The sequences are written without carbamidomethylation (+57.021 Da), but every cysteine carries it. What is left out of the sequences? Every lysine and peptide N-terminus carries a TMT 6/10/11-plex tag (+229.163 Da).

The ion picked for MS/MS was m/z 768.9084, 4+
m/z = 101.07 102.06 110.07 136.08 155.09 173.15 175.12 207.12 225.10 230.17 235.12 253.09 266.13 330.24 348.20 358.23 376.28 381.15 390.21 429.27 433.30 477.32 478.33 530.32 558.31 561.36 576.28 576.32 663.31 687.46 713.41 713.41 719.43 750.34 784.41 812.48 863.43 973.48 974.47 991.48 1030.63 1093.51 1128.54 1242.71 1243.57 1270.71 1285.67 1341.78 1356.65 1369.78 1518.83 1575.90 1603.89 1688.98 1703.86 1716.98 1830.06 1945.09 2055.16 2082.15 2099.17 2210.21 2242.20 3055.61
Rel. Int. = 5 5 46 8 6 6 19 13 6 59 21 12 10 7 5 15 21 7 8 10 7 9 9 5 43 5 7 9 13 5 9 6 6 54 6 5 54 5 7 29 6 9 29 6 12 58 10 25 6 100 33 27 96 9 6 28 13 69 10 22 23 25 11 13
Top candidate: QAEPEEKVPHLIDHQISSGENTR, probability 99%
Mods: only the fixed ones
Chemical formula: C126[13C]8H216N36[15N]2O44
Explained intensity: 83%
Backbone bonds with an ion: 17 of 22
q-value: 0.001
Organism: Homo sapiens
Order not fixed by the main ion series: P4-E5, E6-K7, P9-H10, G19-E20, N21-T22
Matched peaks:
101.07	imm. Q
102.06	imm. E
110.07	imm. H
175.12	y1
207.12	int. PH-28
225.10	int. DH-28
230.17	whole tag
235.12	int. PH
253.09	int. DH
266.13	int. HQ
330.24	a1
348.20	int. PHL
358.23	b1
381.15	int. DHQ
390.21	y3
429.27	b2
530.32	a3
558.31	b3
576.28	y5
576.32	int. PHLID
663.31	y6
713.41	int. PEEK
750.34	y7
784.41	b5
812.48	int. PEEKV
863.43	y8
973.48	y9-18
991.48	y9
1128.54	y10
1242.71	a7
1243.57	y11
1270.71	b7
1341.78	a8
1356.65	y12
1369.78	b8
1575.90	a10
1603.89	b10
1688.98	a11
1703.86	y15
1716.98	b11
1830.06	b12
1945.09	b13
2082.15	b14
2210.21	b15

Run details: Source organism: Homo sapiens. Experimental condition: strain: iPSC line with NKX2-1 GFP and SFTPC tdTomato reporters; material: iPSC-derived alveolar epithelial type 2 cells; genotype: doxycycline-inducible KRAS G12D in AAVS1; extract: whole proteome; tmt mix: doxycycline vs vehicle. Digestion: trypsin. Data were collected on Q Exactive HF-X. Fragment m/z values are singly charged equivalents where a charge could be assigned, and as recorded otherwise.